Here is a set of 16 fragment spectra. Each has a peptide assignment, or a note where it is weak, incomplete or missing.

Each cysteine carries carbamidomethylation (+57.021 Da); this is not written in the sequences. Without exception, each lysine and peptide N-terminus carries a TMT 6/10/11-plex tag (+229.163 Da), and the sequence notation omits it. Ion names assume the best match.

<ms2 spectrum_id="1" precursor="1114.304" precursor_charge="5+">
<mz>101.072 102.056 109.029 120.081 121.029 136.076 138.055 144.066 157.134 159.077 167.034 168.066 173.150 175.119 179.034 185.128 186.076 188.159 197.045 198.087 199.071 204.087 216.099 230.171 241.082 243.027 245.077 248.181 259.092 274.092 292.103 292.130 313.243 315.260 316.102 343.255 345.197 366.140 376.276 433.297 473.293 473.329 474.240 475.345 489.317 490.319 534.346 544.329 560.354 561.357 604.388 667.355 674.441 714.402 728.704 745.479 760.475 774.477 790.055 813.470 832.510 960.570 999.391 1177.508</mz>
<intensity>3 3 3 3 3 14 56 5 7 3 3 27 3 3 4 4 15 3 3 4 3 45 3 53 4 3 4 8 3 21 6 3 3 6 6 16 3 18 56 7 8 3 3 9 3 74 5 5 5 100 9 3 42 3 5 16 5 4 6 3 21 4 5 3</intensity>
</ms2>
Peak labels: nothing assigned
Suggested sequence: none found
Neutral mass: 5566.484 Da

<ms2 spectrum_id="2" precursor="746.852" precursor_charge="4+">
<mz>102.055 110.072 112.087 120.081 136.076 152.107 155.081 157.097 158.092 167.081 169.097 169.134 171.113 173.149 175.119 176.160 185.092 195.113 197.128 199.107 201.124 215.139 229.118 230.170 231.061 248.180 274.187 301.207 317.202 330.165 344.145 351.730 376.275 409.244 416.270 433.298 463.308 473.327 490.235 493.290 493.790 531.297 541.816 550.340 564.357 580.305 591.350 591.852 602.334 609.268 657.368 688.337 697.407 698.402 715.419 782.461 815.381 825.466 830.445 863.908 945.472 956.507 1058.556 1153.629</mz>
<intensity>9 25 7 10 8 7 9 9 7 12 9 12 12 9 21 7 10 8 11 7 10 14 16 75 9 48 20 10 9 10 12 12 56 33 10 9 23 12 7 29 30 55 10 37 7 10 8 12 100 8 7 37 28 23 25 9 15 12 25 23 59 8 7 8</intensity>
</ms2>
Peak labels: nothing assigned
Suggested sequence: unassigned
Neutral mass: 2983.379 Da

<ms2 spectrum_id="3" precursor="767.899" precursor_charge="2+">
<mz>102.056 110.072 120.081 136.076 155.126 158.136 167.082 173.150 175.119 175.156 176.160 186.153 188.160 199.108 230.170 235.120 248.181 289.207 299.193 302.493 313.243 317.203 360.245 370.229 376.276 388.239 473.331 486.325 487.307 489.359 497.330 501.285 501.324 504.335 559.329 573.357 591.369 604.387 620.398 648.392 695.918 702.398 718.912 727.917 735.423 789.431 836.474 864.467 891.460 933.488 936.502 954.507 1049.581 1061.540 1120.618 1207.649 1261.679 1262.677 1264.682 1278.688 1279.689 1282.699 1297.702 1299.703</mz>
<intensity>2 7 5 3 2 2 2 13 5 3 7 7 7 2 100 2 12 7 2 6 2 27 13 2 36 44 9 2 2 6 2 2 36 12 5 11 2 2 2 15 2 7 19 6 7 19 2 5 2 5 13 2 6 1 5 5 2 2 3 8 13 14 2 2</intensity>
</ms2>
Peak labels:
y1 +K 376.276
y2 +Q 504.335
b1 +S 317.203
b2 +A 388.239
b3 +L 501.324
b4 +F 648.392
b5 +S 735.423
b6 +E 864.467
y2-H2O 486.325
y2-NH3 487.307
y3-H3PO4 573.357
y4-H3PO4 702.398
y5-H3PO4 789.431
y6-H3PO4 936.502
y7-H3PO4 1049.581
y8-H3PO4 1120.618
b2-H2O 370.229
b7-H3PO4 933.488
b8-H3PO4 1061.540
a1 289.207
a2 360.245
a3 473.331
a4 620.398
a6 836.474
p-H3PO4(2+) 718.912
imm(E) 102.056
imm(F) 120.081
cleaved tag 230.170
Suggested sequence: SALFSES[Phospho]QK
Estimated confidence: 99%
PTMs: phosphorylation on S7
Monoisotopic mass: 1533.7846 Da
Neutral mass: 1533.783 Da

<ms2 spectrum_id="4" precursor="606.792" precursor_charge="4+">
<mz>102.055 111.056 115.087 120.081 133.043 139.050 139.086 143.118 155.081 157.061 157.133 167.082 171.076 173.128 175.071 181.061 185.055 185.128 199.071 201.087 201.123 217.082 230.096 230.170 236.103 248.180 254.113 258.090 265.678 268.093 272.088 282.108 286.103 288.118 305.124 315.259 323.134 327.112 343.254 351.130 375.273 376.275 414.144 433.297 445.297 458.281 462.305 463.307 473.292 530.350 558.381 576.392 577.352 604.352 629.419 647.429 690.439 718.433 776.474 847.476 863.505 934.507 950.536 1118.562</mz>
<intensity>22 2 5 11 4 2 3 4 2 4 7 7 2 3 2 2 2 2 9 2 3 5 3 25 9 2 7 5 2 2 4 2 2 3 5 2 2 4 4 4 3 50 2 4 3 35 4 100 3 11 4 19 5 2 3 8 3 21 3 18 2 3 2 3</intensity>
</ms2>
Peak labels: nothing assigned
Suggested sequence: no peptide assigned
Neutral mass: 2423.139 Da

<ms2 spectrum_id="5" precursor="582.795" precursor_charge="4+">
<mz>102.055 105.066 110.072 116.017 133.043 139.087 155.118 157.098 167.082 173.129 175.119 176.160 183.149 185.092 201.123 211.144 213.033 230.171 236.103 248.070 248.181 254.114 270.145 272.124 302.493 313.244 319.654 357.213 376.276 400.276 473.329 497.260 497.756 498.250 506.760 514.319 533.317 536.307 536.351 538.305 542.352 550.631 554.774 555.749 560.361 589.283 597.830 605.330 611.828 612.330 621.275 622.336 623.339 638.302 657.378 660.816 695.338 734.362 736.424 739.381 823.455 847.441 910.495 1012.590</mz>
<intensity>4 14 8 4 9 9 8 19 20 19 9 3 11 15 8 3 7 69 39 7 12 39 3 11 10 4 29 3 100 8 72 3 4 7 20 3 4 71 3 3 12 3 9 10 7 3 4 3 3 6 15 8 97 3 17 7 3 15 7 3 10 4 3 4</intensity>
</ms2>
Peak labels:
y1 +K 376.276
y2 +C 536.307
y3 +S 623.339
y4 +L 736.424
y5 +S 823.455
y6 +S 910.495
b7(2+) 555.749
b9(2+) +PL 660.816
y3-H2O 605.330
b7-H3PO4(2+) 506.760
b9-H3PO4(2+) 611.828
b14-H3PO4(2+) 847.441
internal-PSS-H2O 254.114
internal-PSS 272.124
imm(C(cam)) 133.043
cleaved tag 230.171
b9-H3PO4(2+)+i 612.330
Suggested sequence: RNS[Phospho]RDGDPLPSSLSCK as its M+1 isotope
Estimated confidence: 99%
PTMs: phosphorylation on S3
Monoisotopic mass: 2326.1506 Da
Neutral mass: 2327.151 Da (M+1 peak)

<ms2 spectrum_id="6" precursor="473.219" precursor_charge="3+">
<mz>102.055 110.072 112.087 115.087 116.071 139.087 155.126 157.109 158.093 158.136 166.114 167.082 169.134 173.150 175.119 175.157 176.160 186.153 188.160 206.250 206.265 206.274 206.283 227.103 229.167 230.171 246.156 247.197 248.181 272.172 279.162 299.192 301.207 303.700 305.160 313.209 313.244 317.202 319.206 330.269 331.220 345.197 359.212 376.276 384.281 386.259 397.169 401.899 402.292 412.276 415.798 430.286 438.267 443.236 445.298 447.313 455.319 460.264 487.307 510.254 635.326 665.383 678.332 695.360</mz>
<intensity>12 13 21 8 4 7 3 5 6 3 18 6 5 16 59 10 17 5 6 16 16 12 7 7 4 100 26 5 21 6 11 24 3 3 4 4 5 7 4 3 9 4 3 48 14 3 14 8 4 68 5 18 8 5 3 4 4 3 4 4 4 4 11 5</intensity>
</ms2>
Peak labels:
y1 +R 175.119
y2 +R 331.220
y2(2+) 166.114
y3 +E 460.264
y4(2+) +P 279.162
b1 +S 317.202
b2 +L 430.286
y1-H2O 157.109
y1-NH3 158.093
y2-H2O 313.209
y3-NH3 443.236
y6-H3PO4(2+) 397.169
b2-H2O 412.276
a2 402.292
imm(E) 102.055
imm(R-NH3) 112.087
cleaved tag 230.171
Suggested sequence: SLPS[Phospho]S[Phospho]PERR
Estimated confidence: 60%
Runners-up: S[Phospho]LPSS[Phospho]PERR (20%); S[Phospho]LPS[Phospho]SPERR (15%)
Positional isomers that this scan does not fully resolve.
Neutral mass: 1416.635 Da

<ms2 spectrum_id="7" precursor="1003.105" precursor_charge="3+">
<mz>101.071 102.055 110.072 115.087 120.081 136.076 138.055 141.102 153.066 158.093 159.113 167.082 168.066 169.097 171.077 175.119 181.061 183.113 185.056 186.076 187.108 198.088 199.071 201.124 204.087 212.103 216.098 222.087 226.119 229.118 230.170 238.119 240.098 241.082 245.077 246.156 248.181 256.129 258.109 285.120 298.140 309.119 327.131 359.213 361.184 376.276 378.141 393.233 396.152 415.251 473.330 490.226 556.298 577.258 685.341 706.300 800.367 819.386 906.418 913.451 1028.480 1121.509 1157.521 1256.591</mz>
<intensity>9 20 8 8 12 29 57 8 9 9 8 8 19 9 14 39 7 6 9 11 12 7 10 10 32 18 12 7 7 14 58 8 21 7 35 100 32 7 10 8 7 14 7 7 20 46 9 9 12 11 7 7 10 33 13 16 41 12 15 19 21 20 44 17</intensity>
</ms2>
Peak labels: nothing assigned
Suggested sequence: none found
Neutral mass: 3006.293 Da

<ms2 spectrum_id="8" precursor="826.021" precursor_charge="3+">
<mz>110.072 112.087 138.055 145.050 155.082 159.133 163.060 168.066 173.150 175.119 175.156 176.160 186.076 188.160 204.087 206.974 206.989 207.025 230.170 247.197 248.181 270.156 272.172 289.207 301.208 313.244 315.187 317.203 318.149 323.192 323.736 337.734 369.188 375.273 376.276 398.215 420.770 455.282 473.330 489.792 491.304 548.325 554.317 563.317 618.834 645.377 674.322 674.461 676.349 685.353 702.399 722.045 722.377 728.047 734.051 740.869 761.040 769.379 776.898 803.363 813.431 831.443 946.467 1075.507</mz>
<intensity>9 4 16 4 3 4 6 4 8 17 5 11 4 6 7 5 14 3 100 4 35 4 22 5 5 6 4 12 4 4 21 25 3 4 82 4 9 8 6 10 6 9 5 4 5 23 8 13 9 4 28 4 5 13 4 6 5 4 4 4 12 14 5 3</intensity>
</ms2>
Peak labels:
y1 +K 376.276
y2 +D 491.304
y3 +G 548.325
y4 +P 645.377
y4(2+) 323.192
y5 +G 702.399
y6 +E 831.443
y7 +D 946.467
y8 +E 1075.507
b1 +S 317.203
b2 +K 674.461
b2(2+) 337.734
y6-H2O 813.431
b4-H3PO4(2+) 420.770
a1 289.207
cleaved tag 230.170
Suggested sequence: SKPS[Phospho]S[Phospho]S[Phospho]EEDEGPGDK
Estimated confidence: 99%
PTMs: phosphorylation on S4, phosphorylation on S5 and phosphorylation on S6
Monoisotopic mass: 2475.0465 Da
Neutral mass: 2475.041 Da

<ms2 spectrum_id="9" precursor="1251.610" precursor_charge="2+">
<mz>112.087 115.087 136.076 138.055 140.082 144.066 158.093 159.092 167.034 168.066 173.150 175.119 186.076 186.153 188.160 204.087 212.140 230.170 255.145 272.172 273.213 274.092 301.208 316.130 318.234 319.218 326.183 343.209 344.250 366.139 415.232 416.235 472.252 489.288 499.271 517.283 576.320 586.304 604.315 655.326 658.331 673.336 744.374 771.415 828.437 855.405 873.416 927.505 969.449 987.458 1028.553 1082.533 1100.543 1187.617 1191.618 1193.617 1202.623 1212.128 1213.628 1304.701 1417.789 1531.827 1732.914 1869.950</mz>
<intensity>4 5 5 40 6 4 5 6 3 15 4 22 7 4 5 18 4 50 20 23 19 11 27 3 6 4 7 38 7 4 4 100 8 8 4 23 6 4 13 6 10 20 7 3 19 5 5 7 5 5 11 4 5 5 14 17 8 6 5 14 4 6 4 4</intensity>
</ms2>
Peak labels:
y1 +R 175.119
y2 +P 272.172
y3 +A 343.209
y4 +E 472.252
y5 +W 658.331
y6 +L 771.415
y7 +G 828.437
y8 +V 927.505
y9 +T 1028.553
y10 +Y 1191.618
y11 +L 1304.701
y12 +I 1417.789
y13 +N 1531.827
b1 +A 301.208
b2 +D 416.235
b3 +T 517.283
b4 +S 604.315
y1-NH3 158.093
y2-NH3 255.145
y3-NH3 326.183
b3-H2O 499.271
b4-H2O 586.304
b5-H3PO4 673.336
b6-H3PO4 744.374
b7-H3PO4 873.416
b8-H3PO4 987.458
b9-H3PO4 1100.543
b10-H3PO4 1213.628
a1 273.213
a3 489.288
a4 576.320
p-H3PO4(2+) 1202.623
internal-WE 316.130
imm(R-NH3) 112.087
imm(Y) 136.076
imm(W) 159.092
cleaved tag 230.170
Suggested sequence: ADTSS[Phospho]AENILYTVGLWEAPR
Estimated confidence: 90%
Runners-up: ADTS[Phospho]SAENILYTVGLWEAPR (10%)
Positional isomers that this scan does not fully resolve.
PTMs: phosphorylation on S5
Monoisotopic mass: 2501.2042 Da
Neutral mass: 2501.205 Da

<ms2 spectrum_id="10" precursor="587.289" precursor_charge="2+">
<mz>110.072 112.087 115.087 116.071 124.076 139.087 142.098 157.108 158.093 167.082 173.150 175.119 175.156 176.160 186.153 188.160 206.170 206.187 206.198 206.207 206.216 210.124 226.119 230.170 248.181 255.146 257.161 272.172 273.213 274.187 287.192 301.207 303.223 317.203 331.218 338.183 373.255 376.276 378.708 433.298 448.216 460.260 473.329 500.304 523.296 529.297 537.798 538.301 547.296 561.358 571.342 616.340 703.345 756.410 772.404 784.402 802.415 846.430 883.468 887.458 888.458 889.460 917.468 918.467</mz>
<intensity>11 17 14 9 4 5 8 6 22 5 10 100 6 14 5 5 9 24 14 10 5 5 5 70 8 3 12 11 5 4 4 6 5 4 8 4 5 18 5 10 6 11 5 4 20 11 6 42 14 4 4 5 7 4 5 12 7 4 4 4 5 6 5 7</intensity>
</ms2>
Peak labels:
y1 +R 175.119
y2 +V 274.187
y3 +V 373.255
b1 +T 331.218
b2 +E 460.260
b3 +S 547.296
y1-H2O 157.108
y1-NH3 158.093
y2-NH3 257.161
y6-H3PO4 616.340
b5-H3PO4 703.345
b6-H3PO4 802.415
a1 303.223
p-H3PO4(2+) 538.301
imm(R-NH3) 112.087
cleaved tag 230.170
Suggested sequence: TESSS[Phospho]VVR
Estimated confidence: 50%
Runners-up: TESS[Phospho]SVVR (30%); TES[Phospho]SSVVR (20%)
Positional isomers that this scan does not fully resolve.
Neutral mass: 1172.563 Da

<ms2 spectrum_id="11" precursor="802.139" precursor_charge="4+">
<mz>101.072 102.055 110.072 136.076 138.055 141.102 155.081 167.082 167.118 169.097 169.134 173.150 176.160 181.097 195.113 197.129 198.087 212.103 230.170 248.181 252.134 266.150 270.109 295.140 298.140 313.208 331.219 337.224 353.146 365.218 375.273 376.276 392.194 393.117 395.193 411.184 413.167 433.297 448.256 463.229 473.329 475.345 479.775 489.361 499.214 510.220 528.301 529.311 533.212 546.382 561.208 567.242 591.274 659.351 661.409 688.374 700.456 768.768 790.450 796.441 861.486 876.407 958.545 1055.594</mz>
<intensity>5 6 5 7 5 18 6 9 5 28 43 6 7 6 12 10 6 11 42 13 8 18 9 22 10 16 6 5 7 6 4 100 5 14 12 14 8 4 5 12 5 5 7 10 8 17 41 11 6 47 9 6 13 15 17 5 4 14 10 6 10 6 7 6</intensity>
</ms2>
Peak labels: nothing assigned
Suggested sequence: unidentified
Neutral mass: 3204.527 Da

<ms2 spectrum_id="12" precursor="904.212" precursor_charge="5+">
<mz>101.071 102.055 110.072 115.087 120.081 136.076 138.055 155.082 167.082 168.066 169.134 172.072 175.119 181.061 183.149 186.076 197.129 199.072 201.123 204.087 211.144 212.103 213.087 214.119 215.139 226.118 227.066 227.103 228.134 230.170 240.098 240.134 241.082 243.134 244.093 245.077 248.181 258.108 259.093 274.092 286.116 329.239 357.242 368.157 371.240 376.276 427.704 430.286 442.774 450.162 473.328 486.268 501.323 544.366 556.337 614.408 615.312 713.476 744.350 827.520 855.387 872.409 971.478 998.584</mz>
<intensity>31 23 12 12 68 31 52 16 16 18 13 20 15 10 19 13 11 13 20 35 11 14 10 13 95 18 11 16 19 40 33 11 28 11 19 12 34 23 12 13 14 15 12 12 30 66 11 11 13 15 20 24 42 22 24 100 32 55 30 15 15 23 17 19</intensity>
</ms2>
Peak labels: nothing assigned
Suggested sequence: no reliable match
Neutral mass: 4516.024 Da

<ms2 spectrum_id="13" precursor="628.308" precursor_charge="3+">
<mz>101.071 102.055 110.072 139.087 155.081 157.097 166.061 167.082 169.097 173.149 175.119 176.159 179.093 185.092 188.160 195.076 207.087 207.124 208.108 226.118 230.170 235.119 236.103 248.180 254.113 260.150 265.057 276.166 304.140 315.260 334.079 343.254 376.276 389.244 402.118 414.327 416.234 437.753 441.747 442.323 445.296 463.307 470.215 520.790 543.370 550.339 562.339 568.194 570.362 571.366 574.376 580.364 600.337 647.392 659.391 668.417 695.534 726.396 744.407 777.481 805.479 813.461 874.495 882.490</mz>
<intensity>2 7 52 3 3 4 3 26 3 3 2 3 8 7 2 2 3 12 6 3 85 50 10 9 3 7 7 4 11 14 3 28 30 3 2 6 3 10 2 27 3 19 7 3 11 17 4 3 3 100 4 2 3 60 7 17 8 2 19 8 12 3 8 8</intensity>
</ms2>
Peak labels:
y1 +K 376.276
y2 +S 463.307
y3 +S 550.339
y4 +P 647.392
b1 +L 343.254
b2 +V 442.323
b3 +E 571.366
b4 +P 668.417
b5 +H 805.479
y2-H2O 445.296
y6-H3PO4 813.461
b6-H3PO4 874.495
b6-H3PO4(2+) 437.753
a1 315.260
a2 414.327
a3 543.370
a5 777.481
internal-PS-CO 157.097
internal-PS-H2O 167.082
internal-PS 185.092
internal-PH-CO 207.124
internal-PH 235.119
internal-S[Phospho]P 265.057
internal-PHS[Phospho] 402.118
imm(E) 102.055
imm(H) 110.072
cleaved tag 230.170
Suggested sequence: LVEPHS[Phospho]PS[Phospho]PSSK
Estimated confidence: 99%
PTMs: phosphorylation on S6 and phosphorylation on S8
Monoisotopic mass: 1881.9044 Da
Neutral mass: 1881.902 Da

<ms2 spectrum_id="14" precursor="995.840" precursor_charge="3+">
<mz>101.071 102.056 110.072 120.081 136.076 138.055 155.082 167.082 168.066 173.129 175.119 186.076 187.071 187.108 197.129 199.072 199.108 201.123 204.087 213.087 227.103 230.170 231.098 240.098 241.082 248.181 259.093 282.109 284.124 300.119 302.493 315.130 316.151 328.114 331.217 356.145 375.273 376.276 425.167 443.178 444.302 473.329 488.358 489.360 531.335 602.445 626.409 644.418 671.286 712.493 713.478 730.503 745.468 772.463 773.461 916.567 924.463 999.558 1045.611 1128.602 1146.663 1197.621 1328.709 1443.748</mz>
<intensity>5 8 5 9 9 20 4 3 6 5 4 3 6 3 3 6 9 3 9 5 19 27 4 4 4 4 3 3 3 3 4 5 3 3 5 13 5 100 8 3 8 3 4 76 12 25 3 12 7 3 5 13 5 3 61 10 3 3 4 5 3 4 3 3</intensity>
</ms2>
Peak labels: nothing assigned
Suggested sequence: no peptide assigned
Neutral mass: 2984.498 Da

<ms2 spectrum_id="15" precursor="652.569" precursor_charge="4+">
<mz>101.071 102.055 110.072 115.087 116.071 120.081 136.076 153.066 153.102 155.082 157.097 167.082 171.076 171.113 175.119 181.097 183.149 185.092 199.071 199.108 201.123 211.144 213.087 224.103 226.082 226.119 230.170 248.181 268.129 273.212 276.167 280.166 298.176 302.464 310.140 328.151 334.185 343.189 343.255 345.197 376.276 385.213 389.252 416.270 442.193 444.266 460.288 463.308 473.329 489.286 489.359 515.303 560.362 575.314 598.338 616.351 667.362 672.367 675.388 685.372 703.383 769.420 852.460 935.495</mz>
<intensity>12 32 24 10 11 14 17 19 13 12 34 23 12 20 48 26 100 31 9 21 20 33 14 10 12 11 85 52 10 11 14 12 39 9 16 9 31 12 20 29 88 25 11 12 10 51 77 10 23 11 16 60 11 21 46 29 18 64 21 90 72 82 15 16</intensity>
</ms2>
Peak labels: nothing assigned
Suggested sequence: unknown
Neutral mass: 2606.247 Da

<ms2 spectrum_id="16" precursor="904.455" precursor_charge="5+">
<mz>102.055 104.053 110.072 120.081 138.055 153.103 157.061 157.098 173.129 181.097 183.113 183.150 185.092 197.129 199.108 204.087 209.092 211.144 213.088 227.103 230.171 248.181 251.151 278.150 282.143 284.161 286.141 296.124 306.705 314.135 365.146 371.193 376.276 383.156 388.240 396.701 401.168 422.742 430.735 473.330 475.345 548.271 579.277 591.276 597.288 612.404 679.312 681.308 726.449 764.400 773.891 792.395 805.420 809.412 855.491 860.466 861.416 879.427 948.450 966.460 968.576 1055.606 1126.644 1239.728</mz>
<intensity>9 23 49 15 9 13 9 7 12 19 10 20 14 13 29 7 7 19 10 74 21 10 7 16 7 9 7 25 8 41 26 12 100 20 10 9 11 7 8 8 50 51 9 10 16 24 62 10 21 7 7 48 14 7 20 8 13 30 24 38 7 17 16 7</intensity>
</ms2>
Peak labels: nothing assigned
Suggested sequence: unknown
Neutral mass: 4517.239 Da

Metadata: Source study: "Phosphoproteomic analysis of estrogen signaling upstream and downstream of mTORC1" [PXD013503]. Sampled organism(s): Homo sapiens. Cells digested with trypsin, TMT-labelled, phosphopeptide-enriched and fractionated; LC-MS/MS on a Q Exactive. Acquired on Q Exactive.